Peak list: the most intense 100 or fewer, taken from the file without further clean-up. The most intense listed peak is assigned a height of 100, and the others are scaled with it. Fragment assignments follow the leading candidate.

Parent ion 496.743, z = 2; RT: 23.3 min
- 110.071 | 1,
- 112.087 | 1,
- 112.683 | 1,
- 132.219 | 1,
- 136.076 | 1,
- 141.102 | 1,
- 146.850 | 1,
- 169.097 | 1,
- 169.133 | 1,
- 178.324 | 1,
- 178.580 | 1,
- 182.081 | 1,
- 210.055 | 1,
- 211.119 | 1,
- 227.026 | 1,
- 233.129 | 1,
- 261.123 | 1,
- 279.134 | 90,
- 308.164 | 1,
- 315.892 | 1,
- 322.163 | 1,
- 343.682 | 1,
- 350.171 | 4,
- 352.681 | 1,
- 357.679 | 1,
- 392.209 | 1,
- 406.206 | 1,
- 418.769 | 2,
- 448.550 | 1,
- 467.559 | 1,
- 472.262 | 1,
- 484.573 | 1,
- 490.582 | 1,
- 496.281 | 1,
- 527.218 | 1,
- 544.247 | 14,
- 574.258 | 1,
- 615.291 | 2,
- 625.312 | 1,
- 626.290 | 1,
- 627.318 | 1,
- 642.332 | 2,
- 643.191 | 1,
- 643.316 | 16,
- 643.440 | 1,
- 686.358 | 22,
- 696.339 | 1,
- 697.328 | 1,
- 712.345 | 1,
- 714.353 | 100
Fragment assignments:
182.081 → y1
279.134 → y2
350.171 → y3
544.247 → b5
643.316 → b6
322.163 → b6^2+
714.353 → b7
357.679 → b7^2+
406.206 → b8^2+
261.123 → y2-H2O
211.119 → b2-NH3
527.218 → b5-NH3
626.290 → b6-NH3
696.339 → b7-H2O
697.328 → b7-NH3
686.358 → a7
141.102 → int. AP-CO
169.097 → int. AP
112.087 → R-NH3 immonium
136.076 → Y immonium
Top hit: ARNSDVAPY (99%)
Elemental formula: C42H65N13O15
Calculated mass: 991.4723 Da
Matched intensity: 92%
Cleavages seen: 4 of 8
Neutral mass: 991.471 Da
Peptide ends: one end was not made by the enzyme
Residues the ladder does not order: A1-D5

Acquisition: The study's record names Yarrowia lipolytica and Rhodotorula toruloides. Sample details: strain: IFO0880; material: cells; method: label-free data-dependent acquisition, Orbitrap Fusion Lumos. The sample was digested using trypsin. Fragmentation | HCD.